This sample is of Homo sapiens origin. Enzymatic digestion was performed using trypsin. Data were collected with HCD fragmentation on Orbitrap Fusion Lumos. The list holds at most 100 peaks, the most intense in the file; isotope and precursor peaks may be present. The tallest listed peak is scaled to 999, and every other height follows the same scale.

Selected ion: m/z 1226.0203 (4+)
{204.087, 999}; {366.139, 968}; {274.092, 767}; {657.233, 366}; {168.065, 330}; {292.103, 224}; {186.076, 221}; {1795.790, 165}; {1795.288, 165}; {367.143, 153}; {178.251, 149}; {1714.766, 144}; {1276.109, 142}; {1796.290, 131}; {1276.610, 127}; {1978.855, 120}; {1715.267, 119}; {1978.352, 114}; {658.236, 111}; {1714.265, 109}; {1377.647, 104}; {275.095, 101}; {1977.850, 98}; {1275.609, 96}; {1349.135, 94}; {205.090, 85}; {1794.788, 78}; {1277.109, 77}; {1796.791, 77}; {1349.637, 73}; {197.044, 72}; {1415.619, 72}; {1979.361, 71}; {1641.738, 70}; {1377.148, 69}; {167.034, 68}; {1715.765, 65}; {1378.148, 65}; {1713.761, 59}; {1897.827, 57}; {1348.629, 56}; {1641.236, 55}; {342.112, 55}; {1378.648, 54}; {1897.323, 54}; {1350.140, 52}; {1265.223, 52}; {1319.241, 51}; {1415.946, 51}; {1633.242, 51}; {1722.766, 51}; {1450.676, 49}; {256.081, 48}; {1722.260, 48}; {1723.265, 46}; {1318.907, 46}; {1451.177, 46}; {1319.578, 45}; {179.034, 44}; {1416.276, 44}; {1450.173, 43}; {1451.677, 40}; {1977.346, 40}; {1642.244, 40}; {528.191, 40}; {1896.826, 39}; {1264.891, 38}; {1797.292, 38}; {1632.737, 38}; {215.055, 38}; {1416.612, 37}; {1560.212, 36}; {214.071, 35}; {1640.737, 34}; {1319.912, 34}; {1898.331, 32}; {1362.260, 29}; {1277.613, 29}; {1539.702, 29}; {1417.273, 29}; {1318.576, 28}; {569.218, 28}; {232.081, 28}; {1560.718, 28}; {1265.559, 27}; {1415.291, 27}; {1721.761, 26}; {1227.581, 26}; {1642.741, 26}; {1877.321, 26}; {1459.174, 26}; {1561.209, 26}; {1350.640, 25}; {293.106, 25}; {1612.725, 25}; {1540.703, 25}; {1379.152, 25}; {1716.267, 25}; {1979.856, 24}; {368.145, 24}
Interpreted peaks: HexNAc-2H2O oxonium = 168.07, HexNAc-H2O oxonium = 186.08, HexNAc oxonium = 204.09, HexNAc oxonium iso1 = 205.09, NeuAc-H2O oxonium = 274.09, NeuAc-H2O oxonium iso1 = 275.10, NeuAc oxonium = 292.10, NeuAc oxonium iso1 = 293.11, y2 = 342.11, HexHexNAc oxonium = 366.14, HexHexNAc oxonium iso1 = 367.14, HexHexNAc oxonium iso2 = 368.15, Hex2HexNAc oxonium = 528.19, HexHexNAcNeuAc oxonium = 657.23, HexHexNAcNeuAc oxonium iso1 = 658.24, Y1++ = 1275.61, Y1++ iso1 = 1276.11, Y1++ iso2 = 1276.61, Y1++ iso3 = 1277.11, Y1+Fuc++ = 1348.63, Y1+Fuc++ iso1 = 1349.14, Y1+Fuc++ iso2 = 1349.64, Y1+Fuc++ iso3 = 1350.14, Y2++ = 1377.15, Y2++ iso1 = 1377.65, Y2++ iso2 = 1378.15, Y2++ iso3 = 1378.65, Y2+Fuc++ = 1450.17, Y2+Fuc++ iso1 = 1450.68, Y2+Fuc++ iso2 = 1451.18, Y2+Fuc++ iso3 = 1451.68
Possible identities:
  LAGKPTHVN(HexNAc5Hex5Fuc1NeuAc2)VSVVMAEVDGTC(cam)Y (very likely)
Molecular formula: C199H322N34O103S2
Monoisotopic mass: 4900.0445 Da
Error: +1.5 ppm
Intensity explained: 60%
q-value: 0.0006
Taxon: Homo sapiens
Precursor neutral mass: 4900.052 Da